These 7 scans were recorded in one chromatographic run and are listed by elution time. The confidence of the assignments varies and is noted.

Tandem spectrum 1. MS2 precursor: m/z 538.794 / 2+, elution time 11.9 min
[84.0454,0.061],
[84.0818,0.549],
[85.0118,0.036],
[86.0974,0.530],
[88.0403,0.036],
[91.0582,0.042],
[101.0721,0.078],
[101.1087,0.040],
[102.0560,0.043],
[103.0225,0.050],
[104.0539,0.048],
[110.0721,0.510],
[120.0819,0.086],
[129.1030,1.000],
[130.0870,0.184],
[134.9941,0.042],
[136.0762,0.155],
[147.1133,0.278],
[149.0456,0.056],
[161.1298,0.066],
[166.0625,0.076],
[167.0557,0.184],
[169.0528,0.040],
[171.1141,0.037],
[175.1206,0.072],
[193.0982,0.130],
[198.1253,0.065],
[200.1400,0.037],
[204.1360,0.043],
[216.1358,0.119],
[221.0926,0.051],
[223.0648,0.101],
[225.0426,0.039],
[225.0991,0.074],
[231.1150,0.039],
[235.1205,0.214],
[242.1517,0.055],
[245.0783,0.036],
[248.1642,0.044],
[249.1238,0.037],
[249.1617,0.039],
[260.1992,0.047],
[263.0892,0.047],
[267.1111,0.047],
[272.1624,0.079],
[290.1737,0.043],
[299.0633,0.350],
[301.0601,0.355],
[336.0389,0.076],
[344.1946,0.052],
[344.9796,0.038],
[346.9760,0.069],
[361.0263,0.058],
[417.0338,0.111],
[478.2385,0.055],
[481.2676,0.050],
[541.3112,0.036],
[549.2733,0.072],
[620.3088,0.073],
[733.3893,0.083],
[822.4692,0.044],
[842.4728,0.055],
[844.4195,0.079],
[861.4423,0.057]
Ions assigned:
  147.1133 y_1 +K
  290.1737 y_2 +E[Methyl]
  478.2385 y_4 +GM
  549.2733 y_5 +A
  620.3088 y_6 +A
  733.3893 y_7 +L
  861.4423 y_8 +Q
  216.1358 b_2 +SK
  344.1946 b_3 +Q
  129.1030 y_1-H2O
  130.0870 y_1-NH3
  272.1624 y_2-H2O
  844.4195 y_8-NH3
  198.1253 b_2-H2O
  84.0454 Imm-Q-NH3
  84.0818 Imm-K-NH3
  86.0974 Imm-L/I
  101.0721 Imm-Q
  101.1087 Imm-K
  104.0539 Imm-M
Likeliest peptide: SKQLAAGME[Methyl]K
Probability: 0.90
Source protein: Glutamate-1-semialdehyde 2,1-aminomutase (hemL, Q1Q3G1)
Organism: Kuenenia stuttgartiensis
Neutral mass: 1075.573 Da
Stretches of unproven order: S1-K2, G7-M8

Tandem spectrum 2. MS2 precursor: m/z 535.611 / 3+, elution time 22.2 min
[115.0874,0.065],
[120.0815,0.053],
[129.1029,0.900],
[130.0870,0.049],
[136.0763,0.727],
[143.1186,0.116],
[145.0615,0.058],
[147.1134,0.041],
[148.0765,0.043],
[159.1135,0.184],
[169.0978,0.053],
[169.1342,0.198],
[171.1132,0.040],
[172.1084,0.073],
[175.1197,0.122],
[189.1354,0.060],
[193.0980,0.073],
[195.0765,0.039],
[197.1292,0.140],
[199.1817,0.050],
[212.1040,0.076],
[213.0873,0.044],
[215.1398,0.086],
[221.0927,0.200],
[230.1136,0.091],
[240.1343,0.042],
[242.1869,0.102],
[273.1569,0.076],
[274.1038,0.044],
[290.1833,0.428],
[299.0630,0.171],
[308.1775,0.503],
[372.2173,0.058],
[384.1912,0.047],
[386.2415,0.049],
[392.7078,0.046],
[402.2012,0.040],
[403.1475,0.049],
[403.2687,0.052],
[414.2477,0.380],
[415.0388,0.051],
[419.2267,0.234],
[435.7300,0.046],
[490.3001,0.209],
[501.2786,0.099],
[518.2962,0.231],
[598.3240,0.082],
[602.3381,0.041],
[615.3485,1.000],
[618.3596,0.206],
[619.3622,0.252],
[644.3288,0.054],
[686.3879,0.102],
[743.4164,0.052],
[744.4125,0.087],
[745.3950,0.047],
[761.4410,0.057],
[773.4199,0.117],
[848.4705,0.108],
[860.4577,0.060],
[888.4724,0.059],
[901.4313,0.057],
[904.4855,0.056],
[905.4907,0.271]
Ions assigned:
  189.1354 y_1 +R[Methyl]
  290.1833 y_2 +T
  419.2267 y_3 +E
  518.2962 y_4 +V
  615.3485 y_5 +P
  308.1775 y_5++
  686.3879 y_6 +A
  773.4199 y_7 +S
  860.4577 y_8 +S
  242.1869 b_2 +LK
  386.2415 b_4 +SG
  644.3288 b_6 +EE
  172.1084 y_1-NH3
  273.1569 y_2-NH3
  402.2012 y_3-NH3
  598.3240 y_5-NH3
  901.4313 b_9-H2O
  274.1038 internal SGE
  403.1475 internal SGEE
Likeliest peptide: LKSGEETSSAPVETR[Methyl]
Probability: 0.85
Next best: none of these - 0.15
Source protein: Exonuclease SbcC (KsCSTR_07100, Q1PZM2)
Organism: Kuenenia stuttgartiensis
Neutral mass: 1603.811 Da
Stretches of unproven order: L1-K2, S3-G4

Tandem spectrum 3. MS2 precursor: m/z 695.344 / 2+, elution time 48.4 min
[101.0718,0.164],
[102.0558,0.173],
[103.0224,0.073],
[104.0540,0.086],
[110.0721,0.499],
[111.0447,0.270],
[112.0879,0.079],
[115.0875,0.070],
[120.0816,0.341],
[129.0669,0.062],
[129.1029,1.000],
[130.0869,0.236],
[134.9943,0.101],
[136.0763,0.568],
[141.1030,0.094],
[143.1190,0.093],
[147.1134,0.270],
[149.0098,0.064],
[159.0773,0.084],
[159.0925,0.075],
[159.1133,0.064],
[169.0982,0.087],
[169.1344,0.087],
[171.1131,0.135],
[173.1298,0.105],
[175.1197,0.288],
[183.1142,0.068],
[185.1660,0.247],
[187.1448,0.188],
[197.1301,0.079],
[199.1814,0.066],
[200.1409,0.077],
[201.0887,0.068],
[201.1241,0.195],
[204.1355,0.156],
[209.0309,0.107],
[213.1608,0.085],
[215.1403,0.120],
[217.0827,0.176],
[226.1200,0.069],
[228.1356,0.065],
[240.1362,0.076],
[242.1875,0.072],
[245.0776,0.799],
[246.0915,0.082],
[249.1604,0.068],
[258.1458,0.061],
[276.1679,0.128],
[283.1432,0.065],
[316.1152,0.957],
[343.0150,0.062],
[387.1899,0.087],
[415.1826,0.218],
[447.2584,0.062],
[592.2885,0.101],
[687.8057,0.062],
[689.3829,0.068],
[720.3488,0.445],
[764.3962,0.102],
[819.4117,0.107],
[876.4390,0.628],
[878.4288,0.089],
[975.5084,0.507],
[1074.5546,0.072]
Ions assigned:
  276.1679 y_2 +SR[Methyl]
  592.2885 y_5 +GQM
  720.3488 y_7 +GA
  819.4117 y_8 +V
  876.4390 y_9 +G
  975.5084 y_10 +V
  245.0776 b_2 +DE
  316.1152 b_3 +A
  415.1826 b_4 +V
  217.0827 a_2
  387.1899 a_4
  228.1356 internal VGA
  101.0718 Imm-Q
  102.0558 Imm-E
  104.0540 Imm-M
Likeliest peptide: DEAVVGVGAGQMSR[Methyl]
Probability: 0.45
Next best: none of these - 0.55
Neutral mass: 1388.673 Da

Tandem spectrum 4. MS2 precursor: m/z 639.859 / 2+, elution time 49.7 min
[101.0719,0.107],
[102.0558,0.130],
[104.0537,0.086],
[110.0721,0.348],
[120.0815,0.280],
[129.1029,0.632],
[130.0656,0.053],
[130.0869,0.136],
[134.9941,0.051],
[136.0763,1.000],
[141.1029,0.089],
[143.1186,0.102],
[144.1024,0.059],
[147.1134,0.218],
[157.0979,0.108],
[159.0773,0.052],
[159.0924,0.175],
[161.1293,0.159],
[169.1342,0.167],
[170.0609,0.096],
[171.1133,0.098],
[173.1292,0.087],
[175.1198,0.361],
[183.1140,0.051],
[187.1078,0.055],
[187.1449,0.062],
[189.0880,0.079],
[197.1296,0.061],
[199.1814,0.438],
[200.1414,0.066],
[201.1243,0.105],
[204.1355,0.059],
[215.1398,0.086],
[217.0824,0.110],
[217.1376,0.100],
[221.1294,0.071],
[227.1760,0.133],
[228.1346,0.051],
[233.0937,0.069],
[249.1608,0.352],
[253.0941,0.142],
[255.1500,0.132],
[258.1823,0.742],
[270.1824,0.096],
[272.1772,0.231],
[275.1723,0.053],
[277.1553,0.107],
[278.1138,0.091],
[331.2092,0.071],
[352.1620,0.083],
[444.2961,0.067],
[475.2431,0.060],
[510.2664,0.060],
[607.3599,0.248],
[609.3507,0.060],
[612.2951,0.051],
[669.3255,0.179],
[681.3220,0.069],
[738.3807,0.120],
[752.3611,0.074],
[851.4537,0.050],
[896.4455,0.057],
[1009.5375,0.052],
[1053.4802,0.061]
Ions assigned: nothing assigned
Likeliest peptide: no reliable match
Neutral mass: 1277.703 Da

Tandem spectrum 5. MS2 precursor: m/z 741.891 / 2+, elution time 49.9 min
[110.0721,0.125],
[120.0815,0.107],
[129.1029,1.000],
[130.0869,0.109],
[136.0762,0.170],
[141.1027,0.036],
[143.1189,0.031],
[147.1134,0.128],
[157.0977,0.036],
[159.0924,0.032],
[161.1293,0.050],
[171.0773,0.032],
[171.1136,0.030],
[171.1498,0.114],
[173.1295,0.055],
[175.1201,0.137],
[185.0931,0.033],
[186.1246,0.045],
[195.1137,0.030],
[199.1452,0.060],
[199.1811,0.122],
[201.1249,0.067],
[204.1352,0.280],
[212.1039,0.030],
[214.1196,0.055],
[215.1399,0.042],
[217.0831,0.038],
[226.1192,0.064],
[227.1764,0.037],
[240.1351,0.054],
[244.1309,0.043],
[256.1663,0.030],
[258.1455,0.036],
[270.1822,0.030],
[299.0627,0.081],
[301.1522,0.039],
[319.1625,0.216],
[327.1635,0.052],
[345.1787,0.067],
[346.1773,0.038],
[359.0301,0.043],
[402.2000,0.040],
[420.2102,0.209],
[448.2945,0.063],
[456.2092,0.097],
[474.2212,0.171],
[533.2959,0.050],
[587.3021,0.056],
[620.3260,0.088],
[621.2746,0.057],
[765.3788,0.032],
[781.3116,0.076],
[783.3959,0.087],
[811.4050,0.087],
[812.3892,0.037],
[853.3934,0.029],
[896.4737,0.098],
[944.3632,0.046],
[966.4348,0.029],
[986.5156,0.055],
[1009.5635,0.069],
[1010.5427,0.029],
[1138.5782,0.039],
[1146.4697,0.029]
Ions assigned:
  147.1134 y_1 +K
  204.1352 y_2 +G
  319.1625 y_3 +N[Deamidated]
  420.2102 y_4 +T
  533.2959 y_5 +I
  620.3260 y_6 +S
  783.3959 y_7 +Y
  896.4737 y_8 +L
  1009.5635 y_9 +I
  217.0831 b_2 +TD
  345.1787 b_3 +K
  474.2212 b_4 +E
  587.3021 b_5 +I
  129.1029 y_1-H2O
  130.0869 y_1-NH3
  186.1246 y_2-H2O
  301.1522 y_3-H2O
  402.2000 y_4-H2O
  765.3788 y_7-H2O
  327.1635 b_3-H2O
  456.2092 b_4-H2O
  136.0762 Imm-Y
Likeliest peptide: TDKEILYSITN[Deamidated]GK
Probability: 0.99
Source protein: Cytochrome c-552 Ks_3357 (petJ, Q30JB4)
Organism: Kuenenia stuttgartiensis
Neutral mass: 1481.767 Da
Stretches of unproven order: T1-D2

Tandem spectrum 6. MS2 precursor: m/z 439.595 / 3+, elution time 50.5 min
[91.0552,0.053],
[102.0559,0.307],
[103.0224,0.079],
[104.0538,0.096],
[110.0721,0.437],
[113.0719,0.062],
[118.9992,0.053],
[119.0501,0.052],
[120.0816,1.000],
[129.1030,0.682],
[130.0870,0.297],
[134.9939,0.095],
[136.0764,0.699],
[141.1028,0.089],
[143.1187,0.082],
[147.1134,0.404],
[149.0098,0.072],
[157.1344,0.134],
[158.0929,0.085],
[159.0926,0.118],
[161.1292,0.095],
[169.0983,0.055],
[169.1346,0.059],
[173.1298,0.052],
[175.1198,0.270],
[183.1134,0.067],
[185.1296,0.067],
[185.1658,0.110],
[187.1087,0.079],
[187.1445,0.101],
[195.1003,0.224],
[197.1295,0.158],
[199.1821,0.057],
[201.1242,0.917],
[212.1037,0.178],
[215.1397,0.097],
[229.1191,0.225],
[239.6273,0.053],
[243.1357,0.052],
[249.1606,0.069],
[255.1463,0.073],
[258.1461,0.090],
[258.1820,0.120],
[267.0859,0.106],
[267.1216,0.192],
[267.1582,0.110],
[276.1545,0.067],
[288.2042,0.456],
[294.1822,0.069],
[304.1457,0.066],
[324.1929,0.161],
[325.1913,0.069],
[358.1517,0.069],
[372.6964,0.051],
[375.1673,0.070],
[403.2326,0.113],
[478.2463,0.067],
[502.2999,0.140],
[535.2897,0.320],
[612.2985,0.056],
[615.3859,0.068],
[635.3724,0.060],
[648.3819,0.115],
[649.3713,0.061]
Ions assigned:
  175.1198 y_1 +R
  288.2042 y_2 +L
  403.2326 y_3 +D
  502.2999 y_4 +V
  615.3859 y_5 +I
  158.0929 y_1-NH3
  102.0559 Imm-E
Likeliest peptide: TKGVSVEIVDLR at M+1
Probability: 0.80
Next best: none of these - 0.20
Neutral mass: 1315.763 Da (M+1 peak)

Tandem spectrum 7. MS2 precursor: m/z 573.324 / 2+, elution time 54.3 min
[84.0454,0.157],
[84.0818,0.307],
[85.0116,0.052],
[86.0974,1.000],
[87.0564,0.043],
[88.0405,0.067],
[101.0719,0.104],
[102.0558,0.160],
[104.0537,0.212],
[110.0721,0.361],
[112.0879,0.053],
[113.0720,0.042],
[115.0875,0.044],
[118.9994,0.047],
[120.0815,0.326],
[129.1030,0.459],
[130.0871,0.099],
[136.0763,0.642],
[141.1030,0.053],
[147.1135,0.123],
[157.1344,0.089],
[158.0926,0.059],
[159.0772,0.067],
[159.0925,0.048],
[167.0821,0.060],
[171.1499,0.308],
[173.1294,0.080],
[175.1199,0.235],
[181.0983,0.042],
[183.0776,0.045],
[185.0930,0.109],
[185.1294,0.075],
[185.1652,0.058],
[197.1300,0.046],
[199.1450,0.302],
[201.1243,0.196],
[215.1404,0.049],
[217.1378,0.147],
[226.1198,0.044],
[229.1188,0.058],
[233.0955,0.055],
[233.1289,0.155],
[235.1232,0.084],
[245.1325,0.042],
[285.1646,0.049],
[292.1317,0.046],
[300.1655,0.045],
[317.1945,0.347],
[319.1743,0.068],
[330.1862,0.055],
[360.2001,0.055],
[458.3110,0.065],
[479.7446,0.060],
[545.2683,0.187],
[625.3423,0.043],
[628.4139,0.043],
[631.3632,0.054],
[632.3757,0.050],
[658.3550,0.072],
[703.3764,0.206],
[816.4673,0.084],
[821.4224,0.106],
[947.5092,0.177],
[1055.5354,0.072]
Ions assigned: nothing assigned
Likeliest peptide: not identified
Neutral mass: 1144.633 Da

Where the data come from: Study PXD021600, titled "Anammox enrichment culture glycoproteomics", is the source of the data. The study covers Candidatus Kuenenia stuttgartensis and Candidatus Brocadia sapporoensis. Bead-beating lysis, TCA precipitation, reduction/alkylation, trypsin digestion, HLB desalting, optional ZIC glycopeptide enrichment or in-gel digestion; nanoLC C18 on Q Exactive Plus, DDA top10 (MS2 17K or 140K resolution). Proteins were digested with trypsin. How were the ions fragmented? By HCD.